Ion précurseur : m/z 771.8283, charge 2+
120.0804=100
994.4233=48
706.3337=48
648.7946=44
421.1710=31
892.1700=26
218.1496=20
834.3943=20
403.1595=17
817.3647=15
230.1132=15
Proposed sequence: GDFTQC[Carbamidomethyl]QSSADQAK
Certainty: probable
PTMs: carbamidomethylation on C6
Molecular formula: C61H95N19O26S
Explained intensity: 82%
Bond coverage: 5 of 13
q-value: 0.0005
Precursor neutral mass: 1541.642 Da
Peaks accounted for: 120.0804 [imm F] | 994.4233 [y9+] | 706.3337 [y7+] | 421.1710 [b4+] | 218.1496 [y2+] | 834.3943 [y8+] | 403.1595 [b4-H2O+] | 817.3647 [y8-NH3+] | 230.1132 [internal-TQ]

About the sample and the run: Conditions of this sample: material: biological traces on historical clothing; extract: SDS-PAGE single band, trypsin digest. Protease: trypsin. Run on Orbitrap Astral.